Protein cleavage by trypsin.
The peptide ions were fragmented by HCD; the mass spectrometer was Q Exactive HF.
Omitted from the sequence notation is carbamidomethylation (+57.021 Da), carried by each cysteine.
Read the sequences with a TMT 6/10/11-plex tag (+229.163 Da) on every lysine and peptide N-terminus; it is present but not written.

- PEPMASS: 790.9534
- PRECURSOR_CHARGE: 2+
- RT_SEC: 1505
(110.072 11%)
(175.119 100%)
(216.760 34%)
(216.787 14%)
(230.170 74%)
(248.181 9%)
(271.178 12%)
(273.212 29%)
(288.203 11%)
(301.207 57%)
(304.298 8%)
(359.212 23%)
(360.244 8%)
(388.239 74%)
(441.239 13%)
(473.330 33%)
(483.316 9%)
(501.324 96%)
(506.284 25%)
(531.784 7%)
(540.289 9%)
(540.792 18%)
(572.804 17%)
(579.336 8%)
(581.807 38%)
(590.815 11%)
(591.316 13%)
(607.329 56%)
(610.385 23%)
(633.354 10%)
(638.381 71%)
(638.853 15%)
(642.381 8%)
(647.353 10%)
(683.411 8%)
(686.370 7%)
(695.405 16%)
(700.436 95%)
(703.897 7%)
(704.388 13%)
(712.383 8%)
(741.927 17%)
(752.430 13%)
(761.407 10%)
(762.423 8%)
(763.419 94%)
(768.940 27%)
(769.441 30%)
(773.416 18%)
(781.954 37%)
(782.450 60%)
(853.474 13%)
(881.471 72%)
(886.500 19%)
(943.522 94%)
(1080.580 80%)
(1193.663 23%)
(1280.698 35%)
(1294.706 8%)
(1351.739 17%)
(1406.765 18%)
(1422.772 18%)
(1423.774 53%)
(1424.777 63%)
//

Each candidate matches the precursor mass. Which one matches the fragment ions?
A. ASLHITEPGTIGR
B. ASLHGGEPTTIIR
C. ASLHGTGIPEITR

It is B, ASLHGGEPTTIIR. Looking at matched b and y ions, we get 12 for A, 21 for B and 15 for C.

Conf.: 99%
Fragment matches:
  110.07 immonium H
  175.12 y_1
  230.17 intact tag
  271.18 y_2-NH3
  273.21 a_1
  288.20 y_2
  301.21 b_1
  360.24 a_2
  388.24 b_2
  441.24 b_7 2+
  473.33 a_3
  483.32 b_3-H2O
  501.32 b_3
  531.78 y_10-H2O 2+
  540.29 b_9 2+
  540.79 y_10 2+
  581.81 b_10-H2O 2+
  590.82 b_10 2+
  591.32 b_10 2+ isotope
  610.39 a_4
  638.38 b_4
  647.35 b_11 2+
  683.41 y_6-NH3
  695.41 b_5
  700.44 y_6
  703.90 b_12 2+
  752.43 b_6
  781.95 precursor-H2O 2+
  782.45 precursor-H2O 2+ isotope
  853.47 a_7
  881.47 b_7
  886.50 y_8
  943.52 y_9
  1080.58 y_10
  1193.66 y_11
  1280.70 y_12